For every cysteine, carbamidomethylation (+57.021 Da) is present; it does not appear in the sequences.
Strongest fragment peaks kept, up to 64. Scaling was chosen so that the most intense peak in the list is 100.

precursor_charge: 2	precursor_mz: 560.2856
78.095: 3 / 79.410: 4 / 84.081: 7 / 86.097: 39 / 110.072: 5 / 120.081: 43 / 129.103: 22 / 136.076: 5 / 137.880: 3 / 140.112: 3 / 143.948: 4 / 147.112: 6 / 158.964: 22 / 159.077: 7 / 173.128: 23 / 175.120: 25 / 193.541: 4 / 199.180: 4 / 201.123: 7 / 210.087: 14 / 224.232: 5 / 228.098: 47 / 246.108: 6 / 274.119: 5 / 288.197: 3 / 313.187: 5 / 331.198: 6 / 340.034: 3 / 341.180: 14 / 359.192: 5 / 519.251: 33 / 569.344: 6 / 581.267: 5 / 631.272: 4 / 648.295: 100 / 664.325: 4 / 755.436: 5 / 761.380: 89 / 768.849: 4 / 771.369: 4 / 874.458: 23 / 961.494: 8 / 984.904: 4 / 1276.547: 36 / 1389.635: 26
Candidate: ASSLIETNER
Confidence: almost certain, 99%
Modifications: none
Calculated mass: 1118.5568 Da
Error: -0.1 ppm
Intensity explained: 62%
Backbone bonds with an ion: 6 of 9
Organism: Verticillium dahliae
Residues whose order the peaks leave open: A1-S2, T7-E9
Explained peaks: 86.097 = Imm-L/I, 159.077 = b2, 173.128 = int. SL-CO, 175.120 = y1, 201.123 = int. SL, 228.098 = b3-H2O, 246.108 = b3, 331.198 = a4, 341.180 = b4-H2O, 359.192 = b4, 519.251 = y4, 631.272 = y5-NH3, 648.295 = y5, 761.380 = y6, 874.458 = y7, 961.494 = y8

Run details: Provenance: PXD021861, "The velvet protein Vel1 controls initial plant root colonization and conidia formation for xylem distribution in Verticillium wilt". Organism(s): Verticillium dahliae JR2. Sample conditions: strain: JR2; material: mycelium; medium: potato dextrose medium; time: 72 h growth; extract: GFP-Trap affinity pull-down. Enzyme: trypsin. Note that the instrument was Q Exactive HF. Charge deconvolution was applied to those fragments whose charge was readable.